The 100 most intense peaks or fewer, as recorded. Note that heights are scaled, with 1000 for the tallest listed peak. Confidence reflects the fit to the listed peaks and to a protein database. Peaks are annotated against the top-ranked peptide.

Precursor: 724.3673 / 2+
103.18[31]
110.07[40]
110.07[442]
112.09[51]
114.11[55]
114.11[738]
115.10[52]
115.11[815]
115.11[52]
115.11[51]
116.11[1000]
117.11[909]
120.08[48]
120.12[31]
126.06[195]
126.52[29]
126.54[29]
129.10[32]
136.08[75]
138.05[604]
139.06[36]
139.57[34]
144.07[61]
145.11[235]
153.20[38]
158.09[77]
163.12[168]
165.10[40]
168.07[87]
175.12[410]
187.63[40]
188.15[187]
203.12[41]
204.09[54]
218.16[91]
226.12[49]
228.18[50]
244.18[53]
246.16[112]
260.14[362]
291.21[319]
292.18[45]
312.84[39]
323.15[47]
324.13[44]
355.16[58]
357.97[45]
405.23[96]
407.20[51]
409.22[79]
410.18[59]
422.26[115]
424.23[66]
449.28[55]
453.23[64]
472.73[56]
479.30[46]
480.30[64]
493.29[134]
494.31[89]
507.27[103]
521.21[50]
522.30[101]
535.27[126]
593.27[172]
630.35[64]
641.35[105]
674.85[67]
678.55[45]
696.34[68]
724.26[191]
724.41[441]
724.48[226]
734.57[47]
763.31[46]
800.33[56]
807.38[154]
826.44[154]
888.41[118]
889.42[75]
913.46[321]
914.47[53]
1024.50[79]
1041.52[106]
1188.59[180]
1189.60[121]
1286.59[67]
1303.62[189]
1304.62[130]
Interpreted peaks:
H immonium: 110.07
R-NH3 immonium: 112.09
reporter: 114.11
reporter: 114.11
reporter: 115.10
reporter: 115.11
reporter: 115.11
reporter: 115.11
reporter: 116.11
reporter: 117.11
F immonium: 120.08
tag ion: 145.11
y1-NH3: 158.09
y1: 175.12
b1: 260.14
internal-GQH: 323.15
y3: 405.23
b2: 407.20
internal-SGQH: 410.18
b7++: 472.73
a3: 507.27
b3: 535.27
y5: 641.35
b6: 807.38
y7: 826.44
y8: 913.46
y8 M+1: 914.47
y9-NH3: 1024.50
y9: 1041.52
y10: 1188.59
y10 M+1: 1189.60
Possible peptides:
- [iTRAQ4plex]-DFQSGQHVMVR - almost certain
Mods: an iTRAQ 4-plex tag on the N-terminus; Elemental formula: C59[13C]3H98N19[15N]O18S; Intensity explained: 56%; Cleavages seen: 8 of 10; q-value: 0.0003; From protein: Vesicle-fusing ATPase (Nsf, P46460); Observed mass: 1446.720 Da

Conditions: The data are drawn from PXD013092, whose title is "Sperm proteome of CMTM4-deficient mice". Origin (species): Mus musculus. The sample: material: sperm; itraq mix: Cmtm4 knockout and wild type. Proteins were subjected to digestion with trypsin. Measurements were performed with Q Exactive as the instrument.